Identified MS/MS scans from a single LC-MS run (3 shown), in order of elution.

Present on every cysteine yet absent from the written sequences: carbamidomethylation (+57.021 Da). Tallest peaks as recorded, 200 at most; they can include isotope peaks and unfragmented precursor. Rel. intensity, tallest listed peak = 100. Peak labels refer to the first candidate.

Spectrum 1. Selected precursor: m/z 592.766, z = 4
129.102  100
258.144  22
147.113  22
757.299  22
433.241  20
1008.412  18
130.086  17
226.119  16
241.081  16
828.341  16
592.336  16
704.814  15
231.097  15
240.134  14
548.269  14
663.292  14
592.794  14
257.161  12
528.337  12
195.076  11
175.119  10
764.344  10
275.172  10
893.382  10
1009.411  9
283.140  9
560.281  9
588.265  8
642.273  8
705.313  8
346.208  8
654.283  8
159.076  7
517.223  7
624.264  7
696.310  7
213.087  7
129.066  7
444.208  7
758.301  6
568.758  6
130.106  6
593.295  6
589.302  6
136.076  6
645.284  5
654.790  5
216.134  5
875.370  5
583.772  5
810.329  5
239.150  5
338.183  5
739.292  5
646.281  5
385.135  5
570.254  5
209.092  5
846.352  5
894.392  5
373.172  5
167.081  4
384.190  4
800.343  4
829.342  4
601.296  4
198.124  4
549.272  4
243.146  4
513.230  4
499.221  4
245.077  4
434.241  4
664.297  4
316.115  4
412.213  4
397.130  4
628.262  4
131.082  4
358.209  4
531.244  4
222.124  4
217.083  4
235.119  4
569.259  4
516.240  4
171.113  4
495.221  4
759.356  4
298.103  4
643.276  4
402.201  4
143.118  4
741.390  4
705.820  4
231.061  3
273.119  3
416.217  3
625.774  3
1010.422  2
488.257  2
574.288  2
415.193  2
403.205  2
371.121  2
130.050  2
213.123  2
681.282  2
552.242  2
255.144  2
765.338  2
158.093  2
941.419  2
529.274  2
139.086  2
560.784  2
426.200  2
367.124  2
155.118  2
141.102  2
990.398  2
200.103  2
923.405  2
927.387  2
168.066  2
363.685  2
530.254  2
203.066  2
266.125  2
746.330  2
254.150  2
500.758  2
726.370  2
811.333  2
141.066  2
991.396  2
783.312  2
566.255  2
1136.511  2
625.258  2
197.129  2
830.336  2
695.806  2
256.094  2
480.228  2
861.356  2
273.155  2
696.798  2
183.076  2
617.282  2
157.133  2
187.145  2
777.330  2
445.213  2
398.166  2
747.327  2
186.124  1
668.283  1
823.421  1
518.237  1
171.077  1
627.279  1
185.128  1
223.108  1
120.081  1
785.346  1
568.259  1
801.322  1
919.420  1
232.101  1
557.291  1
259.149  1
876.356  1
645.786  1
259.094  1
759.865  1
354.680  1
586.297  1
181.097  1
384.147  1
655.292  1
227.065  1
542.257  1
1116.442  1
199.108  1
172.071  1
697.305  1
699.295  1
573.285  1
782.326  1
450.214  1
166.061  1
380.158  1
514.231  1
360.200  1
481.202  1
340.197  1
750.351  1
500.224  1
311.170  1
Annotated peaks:
y1	147.11
y2	275.17
y3	346.21
y4	433.24
y5	548.27
y6	663.29
y7	764.34
y8	893.38
y9	1008.41
y10	1136.51
y10 2+	568.76
y11 2+	625.77
y12 2+	654.28
y13 2+	704.81
b2	259.09
b3	316.12
b5	531.24
b5 2+	266.13
b8	846.35
y1-H2O	129.10
y1-NH3	130.09
y2-H2O	257.16
y2-NH3	258.14
y4-NH3	416.22
y5-H2O	530.25
y6-H2O	645.28
y7-H2O	746.33
y8-H2O	875.37
y8-NH3	876.36
y9-H2O	990.40
y13-H2O 2+	695.81
y13-NH3 2+	696.31
b2-H2O	241.08
b3-H2O	298.10
b4-H2O	385.14
b5-H2O	513.23
b6-H2O	642.27
b7-H2O	757.30
b8-H2O	828.34
b9-H2O	941.42
a2	231.10
parent-NH3 4+	588.27
internal TG-CO	131.08
internal TG-H2O	141.07
internal AL-CO	157.13
internal TG	159.08
internal GN	172.07
internal AL	185.13
internal SK-H2O	198.12
internal AQ	200.10
internal DS	203.07
internal SK	216.13
internal TD	217.08
internal ED-H2O	227.07
internal DD	231.06
internal NK	243.15
internal ED	245.08
internal GSK-H2O	255.14
internal TGN	273.12
internal GSK	273.16
internal KED	373.17
internal EGSK	402.20
internal GNKD	415.19
internal KEDA	444.21
y1-H2O isotope	130.11
a2 isotope	232.10
y2-NH3 isotope	259.15
internal EGSK isotope	403.21
y4 isotope	434.24
internal KEDA isotope	445.21
b5-H2O isotope	514.23
y5 isotope	549.27
y10 2+ isotope	569.26
b6-H2O isotope	643.28
y6-H2O isotope	646.28
y12 2+ isotope	654.79
y12 2+ 2nd isotope	655.29
y6 isotope	664.30
y13 2+ isotope	705.31
y13 2+ 2nd isotope	705.82
y7-H2O isotope	747.33
b7-H2O isotope	758.30
b8-H2O isotope	829.34
y8 isotope	894.39
y9-H2O isotope	991.40
y9 isotope	1009.41
y9 2nd isotope	1010.42
Candidates:
1. EEGSKEDALTGNKDETDDSAQK isolated at M+1 (0.99)
Matched intensity: 62%

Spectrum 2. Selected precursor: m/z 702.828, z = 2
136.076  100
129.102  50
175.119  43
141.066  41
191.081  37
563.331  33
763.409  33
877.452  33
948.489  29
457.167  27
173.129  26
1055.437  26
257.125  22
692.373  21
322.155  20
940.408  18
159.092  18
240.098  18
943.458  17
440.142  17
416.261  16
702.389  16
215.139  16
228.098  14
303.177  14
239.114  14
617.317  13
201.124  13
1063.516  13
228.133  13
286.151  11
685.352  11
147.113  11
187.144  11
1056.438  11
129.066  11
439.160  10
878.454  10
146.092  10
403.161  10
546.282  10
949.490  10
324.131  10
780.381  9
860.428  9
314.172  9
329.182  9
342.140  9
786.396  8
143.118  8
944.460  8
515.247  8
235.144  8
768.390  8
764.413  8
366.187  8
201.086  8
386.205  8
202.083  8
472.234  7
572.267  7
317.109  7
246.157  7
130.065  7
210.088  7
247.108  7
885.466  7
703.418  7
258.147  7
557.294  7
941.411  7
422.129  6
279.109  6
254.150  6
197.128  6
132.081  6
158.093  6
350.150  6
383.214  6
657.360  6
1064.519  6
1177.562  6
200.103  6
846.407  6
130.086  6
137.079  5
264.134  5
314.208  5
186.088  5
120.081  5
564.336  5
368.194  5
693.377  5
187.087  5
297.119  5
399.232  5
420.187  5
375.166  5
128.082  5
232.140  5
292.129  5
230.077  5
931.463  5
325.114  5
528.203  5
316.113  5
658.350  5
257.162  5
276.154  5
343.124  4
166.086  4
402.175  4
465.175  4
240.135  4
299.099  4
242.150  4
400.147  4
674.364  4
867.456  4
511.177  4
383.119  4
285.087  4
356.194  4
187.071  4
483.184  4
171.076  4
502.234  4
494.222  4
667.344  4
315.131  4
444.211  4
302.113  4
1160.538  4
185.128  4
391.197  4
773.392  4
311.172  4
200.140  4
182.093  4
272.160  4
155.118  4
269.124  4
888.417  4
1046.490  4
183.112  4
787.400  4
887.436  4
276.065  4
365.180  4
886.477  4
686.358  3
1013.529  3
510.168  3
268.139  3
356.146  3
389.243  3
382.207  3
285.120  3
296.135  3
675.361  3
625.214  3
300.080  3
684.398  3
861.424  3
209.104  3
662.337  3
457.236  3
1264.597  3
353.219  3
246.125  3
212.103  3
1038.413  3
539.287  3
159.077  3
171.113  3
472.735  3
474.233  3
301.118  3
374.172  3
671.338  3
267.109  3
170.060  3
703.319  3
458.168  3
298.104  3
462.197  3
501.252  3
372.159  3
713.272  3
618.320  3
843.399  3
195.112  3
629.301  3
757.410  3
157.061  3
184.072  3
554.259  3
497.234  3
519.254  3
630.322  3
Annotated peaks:
y1	175.12
y2	303.18
y3	416.26
y4	563.33
y5	692.37
y6	763.41
y6 2+	382.21
y7	877.45
y8	948.49
y9	1063.52
y10	1177.56
y11	1264.60
b2	141.07
b3	228.10
b4	342.14
b5	457.17
b6	528.20
y1-NH3	158.09
y2-NH3	286.15
y3-NH3	399.23
y5-H2O	674.36
y7-NH3	860.43
y8-NH3	931.46
y9-NH3	1046.49
y10-NH3	1160.54
b3-H2O	210.09
b4-H2O	324.13
b4-NH3	325.11
b5-H2O	439.16
b5-NH3	440.14
b6-NH3	511.18
a3	200.10
internal ANA	257.13
internal NAE-H2O	297.12
internal SND-H2O	299.10
internal NAE	315.13
internal SND	317.11
internal NAEF	462.20
immonium F	120.08
b5 isotope	458.17
y4 isotope	564.34
y5 isotope	693.38
y6 isotope	764.41
y7-NH3 isotope	861.42
y7 isotope	878.45
y8 isotope	949.49
y9 isotope	1064.52
Candidates:
1. [+26.0157]-GGSNDANAEFLQR (0.85)
2. another sequence or form (0.15)
Matched intensity: 33%

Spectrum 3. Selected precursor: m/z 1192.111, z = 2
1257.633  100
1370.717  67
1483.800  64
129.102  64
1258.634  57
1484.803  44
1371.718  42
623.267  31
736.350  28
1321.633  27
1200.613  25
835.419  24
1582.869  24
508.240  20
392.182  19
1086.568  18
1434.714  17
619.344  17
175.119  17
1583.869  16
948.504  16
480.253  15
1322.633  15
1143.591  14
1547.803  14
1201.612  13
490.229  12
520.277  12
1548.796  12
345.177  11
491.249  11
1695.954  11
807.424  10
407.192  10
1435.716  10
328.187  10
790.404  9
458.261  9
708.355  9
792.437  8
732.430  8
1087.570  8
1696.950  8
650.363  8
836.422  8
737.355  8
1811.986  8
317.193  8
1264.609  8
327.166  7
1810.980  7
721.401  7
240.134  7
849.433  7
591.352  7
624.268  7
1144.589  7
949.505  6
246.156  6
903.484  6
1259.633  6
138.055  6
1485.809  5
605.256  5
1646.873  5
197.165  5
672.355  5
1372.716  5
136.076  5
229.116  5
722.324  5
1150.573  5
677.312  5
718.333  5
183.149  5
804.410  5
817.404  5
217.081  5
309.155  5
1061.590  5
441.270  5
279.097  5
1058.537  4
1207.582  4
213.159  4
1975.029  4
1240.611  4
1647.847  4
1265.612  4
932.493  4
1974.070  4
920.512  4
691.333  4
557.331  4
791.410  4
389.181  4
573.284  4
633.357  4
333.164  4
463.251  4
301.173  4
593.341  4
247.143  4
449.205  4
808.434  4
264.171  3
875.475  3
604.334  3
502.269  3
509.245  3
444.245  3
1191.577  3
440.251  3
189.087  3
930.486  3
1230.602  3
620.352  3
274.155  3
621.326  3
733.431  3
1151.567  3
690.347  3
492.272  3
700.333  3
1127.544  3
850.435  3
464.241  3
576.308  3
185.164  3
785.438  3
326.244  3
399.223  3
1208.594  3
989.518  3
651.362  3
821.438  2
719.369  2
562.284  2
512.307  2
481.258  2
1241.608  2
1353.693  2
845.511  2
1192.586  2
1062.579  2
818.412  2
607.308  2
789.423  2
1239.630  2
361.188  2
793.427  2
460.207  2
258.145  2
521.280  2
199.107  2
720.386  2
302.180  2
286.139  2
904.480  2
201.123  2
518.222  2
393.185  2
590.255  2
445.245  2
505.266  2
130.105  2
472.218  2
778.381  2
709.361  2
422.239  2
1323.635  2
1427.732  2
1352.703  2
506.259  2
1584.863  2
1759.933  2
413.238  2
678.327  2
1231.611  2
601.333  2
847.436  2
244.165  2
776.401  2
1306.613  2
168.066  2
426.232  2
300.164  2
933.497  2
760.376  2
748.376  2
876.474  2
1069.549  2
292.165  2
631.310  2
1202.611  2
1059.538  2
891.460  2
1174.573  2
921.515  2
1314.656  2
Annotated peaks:
y1	175.12
y2	246.16
y3	317.19
y4	480.25
y5	593.34
y6	650.36
y7	721.40
y8	792.44
y12	1150.57
y13	1207.58
y14	1264.61
y15	1321.63
y16	1434.71
y17	1547.80
y18	1646.87
b2	217.08
b3	345.18
b4	508.24
b5	623.27
b6	736.35
b7	835.42
b8	948.50
b9	1061.59
y3-NH3	300.16
y5-NH3	576.31
y9-CH4SO	875.48
y10-CH4SO	932.49
y11-CH4SO	989.52
y12-CH4SO	1086.57
y13-CH4SO	1143.59
y14-CH4SO	1200.61
y15-CH4SO	1257.63
y16-CH4SO	1370.72
y17-CH4SO	1483.80
y18-CH4SO	1582.87
y19-CH4SO	1695.95
y20-CH4SO	1810.98
b3-H2O	327.17
b4-H2O	490.23
b5-H2O	605.26
b7-H2O	817.40
b8-H2O	930.49
a2	189.09
a6	708.36
a7	807.42
a8	920.51
internal LVI	326.24
internal DLV	328.19
internal YDL	392.18
internal KYD	407.19
internal DLVI	441.27
internal YDLV	491.25
internal KYDL	520.28
immonium Y	136.08
internal YDL isotope	393.19
y4 isotope	481.26
b4 isotope	509.25
internal KYDL isotope	521.28
b5 isotope	624.27
y6 isotope	651.36
a6 isotope	709.36
b6 isotope	737.36
a7 isotope	808.43
b7-H2O isotope	818.41
b7 isotope	836.42
y9-CH4SO isotope	876.47
a8 isotope	921.52
y10-CH4SO isotope	933.50
b8 isotope	949.51
y12-CH4SO isotope	1087.57
y13-CH4SO isotope	1144.59
y12 isotope	1151.57
y14-CH4SO isotope	1201.61
y14-CH4SO 2nd isotope	1202.61
y13 isotope	1208.59
y15-CH4SO isotope	1258.63
y15-CH4SO 2nd isotope	1259.63
y14 isotope	1265.61
y15 isotope	1322.63
y15 2nd isotope	1323.64
y16-CH4SO isotope	1371.72
y16-CH4SO 2nd isotope	1372.72
y16 isotope	1435.72
y17-CH4SO isotope	1484.80
y17-CH4SO 2nd isotope	1485.81
y17 isotope	1548.80
y18-CH4SO isotope	1583.87
y18-CH4SO 2nd isotope	1584.86
y19-CH4SO isotope	1696.95
y20-CH4SO isotope	1811.99
Candidates:
1. SEKYDLVIIGGGPGGM[+15.9949]AAGIYAAR isolated at M+1 (0.95)
Matched intensity: 72%

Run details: Sampled organism(s): Treponema denticola ATCC 35405. Sample conditions: strain: ATCC 35405. Peptides were produced with trypsin as the protease. Source instrument: Q Exactive.